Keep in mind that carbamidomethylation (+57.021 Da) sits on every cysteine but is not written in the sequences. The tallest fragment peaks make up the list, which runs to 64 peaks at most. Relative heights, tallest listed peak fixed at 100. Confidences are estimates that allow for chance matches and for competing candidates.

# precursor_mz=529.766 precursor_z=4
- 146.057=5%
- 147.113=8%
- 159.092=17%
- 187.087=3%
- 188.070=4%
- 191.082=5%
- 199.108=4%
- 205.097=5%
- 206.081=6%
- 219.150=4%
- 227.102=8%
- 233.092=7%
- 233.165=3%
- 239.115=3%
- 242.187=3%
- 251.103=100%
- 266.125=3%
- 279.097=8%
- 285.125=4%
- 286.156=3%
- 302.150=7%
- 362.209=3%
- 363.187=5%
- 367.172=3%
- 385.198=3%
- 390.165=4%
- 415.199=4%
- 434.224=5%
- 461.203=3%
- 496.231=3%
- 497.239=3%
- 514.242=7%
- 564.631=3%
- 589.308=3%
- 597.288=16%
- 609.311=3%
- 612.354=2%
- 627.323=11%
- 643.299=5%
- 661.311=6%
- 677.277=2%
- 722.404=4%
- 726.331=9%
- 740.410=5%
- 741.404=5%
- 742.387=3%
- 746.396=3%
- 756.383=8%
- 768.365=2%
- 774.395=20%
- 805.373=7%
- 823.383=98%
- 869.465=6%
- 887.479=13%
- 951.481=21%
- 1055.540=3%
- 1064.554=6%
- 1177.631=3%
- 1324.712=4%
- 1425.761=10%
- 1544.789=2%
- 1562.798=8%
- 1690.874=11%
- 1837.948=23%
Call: DYFGAHTFLIKPEYASEK, very strong, 99%
Formula: C100H142N22O29; Monoisotopic mass: 2115.0313 Da; Explained intensity: 65%; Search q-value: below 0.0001; Protein match: 6-phosphogluconate dehydrogenase, decarboxylating (SMACR_02832, A0A8S9A005); Location: 450-467; Species: Sordaria macrospora; Precursor neutral mass: 2115.035 Da; Order not shown by the fragments: D1-Y2, G4-H6, F8-L9, S16-E17
What each peak is:
y1: 147.113
y3: 363.187
y4: 434.224
y5: 597.288
y6: 726.331
y7: 823.383
y8: 951.481
y9: 1064.554
y11: 1324.712
y12: 1425.761
y15: 1690.874
y16: 1837.948
b2: 279.097
y7-H2O: 805.373
a2: 251.103
PE-CO internal: 199.108
FG internal: 205.097
PE internal: 227.102
HT internal: 239.115
IK internal: 242.187
GAH internal: 266.125
TFL internal: 362.209
GAHT internal: 367.172
PEY internal: 390.165
PEYA internal: 461.203
PEYASE internal: 677.277

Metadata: The origin of the sample is Sordaria macrospora. Sample conditions: strain: R19027 (wild type); genotype: wild type; genome: PRJNA391581; material: mycelium; time: 7 days; medium: BMM liquid medium; method: trypsin digestion, pH 8. Proteins were cut into peptides with trypsin.